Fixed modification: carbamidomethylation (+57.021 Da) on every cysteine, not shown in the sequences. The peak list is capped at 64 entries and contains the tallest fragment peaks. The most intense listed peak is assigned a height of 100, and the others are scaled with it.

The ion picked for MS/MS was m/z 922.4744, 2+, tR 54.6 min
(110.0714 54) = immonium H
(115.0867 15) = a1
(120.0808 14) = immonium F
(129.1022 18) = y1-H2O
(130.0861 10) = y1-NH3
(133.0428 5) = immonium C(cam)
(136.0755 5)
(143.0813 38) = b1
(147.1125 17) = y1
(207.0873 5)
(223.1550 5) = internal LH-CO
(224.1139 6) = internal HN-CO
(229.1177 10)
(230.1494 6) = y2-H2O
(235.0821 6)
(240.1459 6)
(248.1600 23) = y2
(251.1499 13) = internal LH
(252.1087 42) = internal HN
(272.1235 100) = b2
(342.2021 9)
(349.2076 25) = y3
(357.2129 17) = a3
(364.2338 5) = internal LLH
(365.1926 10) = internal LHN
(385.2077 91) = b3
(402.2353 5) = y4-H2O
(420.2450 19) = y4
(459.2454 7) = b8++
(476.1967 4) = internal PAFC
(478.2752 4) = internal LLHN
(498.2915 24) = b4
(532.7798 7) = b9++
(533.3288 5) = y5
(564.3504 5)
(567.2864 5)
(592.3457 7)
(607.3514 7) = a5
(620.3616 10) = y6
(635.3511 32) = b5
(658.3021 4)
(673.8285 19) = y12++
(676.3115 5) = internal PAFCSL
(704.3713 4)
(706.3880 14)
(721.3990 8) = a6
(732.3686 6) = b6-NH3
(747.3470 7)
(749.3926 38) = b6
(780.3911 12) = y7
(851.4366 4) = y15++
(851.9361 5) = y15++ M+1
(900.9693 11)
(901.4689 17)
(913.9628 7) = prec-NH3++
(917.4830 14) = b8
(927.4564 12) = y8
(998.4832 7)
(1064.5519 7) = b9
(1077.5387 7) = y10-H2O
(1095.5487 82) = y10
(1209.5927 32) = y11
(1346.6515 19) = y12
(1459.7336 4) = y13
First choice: (+43.01)-VELLHNPAFCSLATTK
Conf.: very likely, 90%
Also possible: none close
Mods: carbamylation on the N-terminus
Formula: C81H130N22O25S
Calculated monoisotopic mass: 1842.9298 Da
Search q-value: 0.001
Organism: Homo sapiens
Observed mass: 1842.934 Da
Order not shown by the fragments: P7-A8

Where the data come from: Material from Homo sapiens was analysed. Experimental condition: material: brain tumor tissue lysate; treatment: immunoprecipitation with anti-ANXA2 antibody; extract: ANXA2 immunoprecipitate, SDS-PAGE separated. Protein digestion was performed with trypsin. Run on Q Exactive, fragmented with HCD.